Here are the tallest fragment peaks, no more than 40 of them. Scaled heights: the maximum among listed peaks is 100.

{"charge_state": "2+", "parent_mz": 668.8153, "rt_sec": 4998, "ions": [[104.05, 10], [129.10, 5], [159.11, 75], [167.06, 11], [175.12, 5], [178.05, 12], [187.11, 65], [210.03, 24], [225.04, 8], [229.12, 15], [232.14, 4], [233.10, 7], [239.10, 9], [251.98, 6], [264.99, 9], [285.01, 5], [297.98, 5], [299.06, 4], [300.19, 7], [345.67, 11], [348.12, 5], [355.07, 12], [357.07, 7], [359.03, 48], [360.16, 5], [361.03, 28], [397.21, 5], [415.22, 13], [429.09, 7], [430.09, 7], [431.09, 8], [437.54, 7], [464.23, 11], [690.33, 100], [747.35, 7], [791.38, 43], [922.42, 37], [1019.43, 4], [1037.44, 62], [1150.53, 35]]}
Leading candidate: SVIDMTPETMGR
Assignment confidence: almost certain
Not ruled out: none in contention
Modified residues: none | Formula: C54H93N15O20S2 | Calculated mass: 1335.6163 Da | Intensity explained: 69% | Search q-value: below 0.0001 | Observed mass: 1335.616 Da | Stretches of unproven order: S1-V2, P7-E8, T9-M10
Fragment annotation: {"y1": 175.12, "y2": 232.14, "y4": 464.23, "y6": 690.33, "y6++": 345.67, "y7": 791.38, "y8": 922.42, "y9": 1037.44, "y10": 1150.53, "b2": 187.11, "b3": 300.19, "b4": 415.22, "y9-H2O": 1019.43, "b4-H2O": 397.21, "a2": 159.11, "internal-ID": 229.12, "internal-MT": 233.10, "internal-DMT": 348.12, "internal-IDM": 360.16, "imm M": 104.05}

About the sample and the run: The proteins underwent trypsin digestion. Mass spectrometer used: Q Exactive.